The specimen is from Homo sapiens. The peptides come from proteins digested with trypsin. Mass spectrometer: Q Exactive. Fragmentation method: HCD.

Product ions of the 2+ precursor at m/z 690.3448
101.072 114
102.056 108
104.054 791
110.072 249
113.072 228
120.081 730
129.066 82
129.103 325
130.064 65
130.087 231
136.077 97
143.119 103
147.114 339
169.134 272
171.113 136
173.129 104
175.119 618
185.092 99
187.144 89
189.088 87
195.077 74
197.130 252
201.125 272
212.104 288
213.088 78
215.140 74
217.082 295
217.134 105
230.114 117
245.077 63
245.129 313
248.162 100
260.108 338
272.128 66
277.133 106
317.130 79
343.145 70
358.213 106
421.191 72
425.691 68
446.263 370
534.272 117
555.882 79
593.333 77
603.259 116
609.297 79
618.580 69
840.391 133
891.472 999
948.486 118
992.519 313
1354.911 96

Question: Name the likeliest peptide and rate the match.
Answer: AGMQTPFLIMDR (confidence 99%)

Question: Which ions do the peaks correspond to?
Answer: a2 = 101.072; Imm-M = 104.054; Imm-F = 120.081; b2 = 129.066; y1 = 175.119; internal QT-H2O = 212.104; internal PF-CO = 217.134; internal QT = 230.114; internal PF = 245.129; b3 = 260.108; internal GMQ = 317.130; internal PFL = 358.213; y3 = 421.191; y4 = 534.272; y7 = 891.472; y8 = 992.519

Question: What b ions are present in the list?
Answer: b2 and b3.

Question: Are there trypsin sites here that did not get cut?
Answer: Zero.

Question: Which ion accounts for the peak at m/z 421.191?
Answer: The peak at m/z 421.191 comes from y3, that is, the last 3 residues (MDR), charge 1+.

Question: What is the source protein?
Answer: Coagulation factor V (F5, P12259), residues 1894 to 1905.